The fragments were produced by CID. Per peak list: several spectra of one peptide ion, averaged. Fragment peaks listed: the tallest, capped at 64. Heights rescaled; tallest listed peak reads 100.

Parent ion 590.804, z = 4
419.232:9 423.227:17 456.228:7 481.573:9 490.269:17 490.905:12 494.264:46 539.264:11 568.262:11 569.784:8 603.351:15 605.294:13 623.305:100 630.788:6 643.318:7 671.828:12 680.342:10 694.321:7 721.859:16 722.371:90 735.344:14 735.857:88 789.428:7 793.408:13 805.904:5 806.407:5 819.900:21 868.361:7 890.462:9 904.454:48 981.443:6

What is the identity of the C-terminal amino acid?
Arginine, symbol R.

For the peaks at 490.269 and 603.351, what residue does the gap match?
A difference of 113.082 is observed; it matches leucine or isoleucine (L/I), residue mass 113.084.

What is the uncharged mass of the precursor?
Mass (neutral) 2359.187 Da, computed as (m/z − 1.00728) × 4.

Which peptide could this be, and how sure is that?
PIAHAIWDPHFGQPAVEAFTR, probability 99%

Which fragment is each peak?
419.232: b4 | 423.227: y3 | 490.269: b5 | 490.905: b13 3+ | 494.264: y4 | 569.784: b10 2+ | 603.351: b6 | 605.294: y5-H2O | 623.305: y5 | 643.318: b11 2+ | 671.828: b12 2+ | 722.371: y6 | 735.857: b13 2+ | 789.428: b7 | 793.408: y7 | 819.900: b15 2+ | 890.462: y8 | 904.454: b8

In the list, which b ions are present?
b4, b5, b6, b7, b8, b10, b11, b12, b13 and b15.

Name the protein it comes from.
Photosystem I P700 chlorophyll a apoprotein A2 (psaB, P04967), residues 86 to 106.

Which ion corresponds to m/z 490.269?
The ion b5 accounts for m/z 490.269: the first 5 residues (PIAHA), charge 1+.